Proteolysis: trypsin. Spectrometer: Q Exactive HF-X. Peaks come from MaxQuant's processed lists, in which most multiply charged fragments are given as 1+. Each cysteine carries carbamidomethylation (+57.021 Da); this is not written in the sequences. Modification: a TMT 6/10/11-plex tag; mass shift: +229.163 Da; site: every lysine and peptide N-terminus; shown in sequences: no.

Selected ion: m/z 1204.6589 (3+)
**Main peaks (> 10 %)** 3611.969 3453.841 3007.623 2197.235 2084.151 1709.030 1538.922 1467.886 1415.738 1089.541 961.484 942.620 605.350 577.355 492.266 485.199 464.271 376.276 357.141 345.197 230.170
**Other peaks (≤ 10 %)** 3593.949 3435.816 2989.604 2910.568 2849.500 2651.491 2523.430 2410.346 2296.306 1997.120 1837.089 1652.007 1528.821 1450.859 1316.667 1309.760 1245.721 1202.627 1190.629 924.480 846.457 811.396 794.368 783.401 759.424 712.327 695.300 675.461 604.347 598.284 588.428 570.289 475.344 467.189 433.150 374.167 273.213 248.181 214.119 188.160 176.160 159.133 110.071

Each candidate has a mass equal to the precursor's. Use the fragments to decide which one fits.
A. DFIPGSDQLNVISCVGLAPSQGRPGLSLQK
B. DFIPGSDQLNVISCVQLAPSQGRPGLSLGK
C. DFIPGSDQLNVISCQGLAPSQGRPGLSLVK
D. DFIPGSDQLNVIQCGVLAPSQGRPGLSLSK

C

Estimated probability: 0.99
Interpreted peaks: 605.350 [b3], 492.266 [b2], 3611.969 [prec], 345.197 [b1], 1467.886 [y12], 3007.623 [y27], 230.170 [cleaved tag], 577.355 [a3], 376.276 [y1], 2084.151 [y18], 464.271 [a2], 1538.922 [y13], 942.620 [y7], 2197.235 [y19], 1415.738 [b11], 961.484 [b7], 1709.030 [y15], 485.199 [PGSDQ internal], 357.141 [PGSD internal], 1089.541 [b8], 1202.627 [b9], 2989.604 [y27-H2O], 1997.120 [y17], 2651.491 [y23], 1450.859 [y12-NH3], 598.284 [PGSDQL internal], 475.344 [y2], 2410.346 [y21], 1837.089 [y16], 2296.306 [y20], 1652.007 [y14], 675.461 [y4], 1316.667 [b10], 1528.821 [b12], 846.457 [b6], 759.424 [b5], 2523.430 [y22], 588.428 [y3], 433.150 [SCQG internal], 214.119 [NV internal], 2910.568 [y26]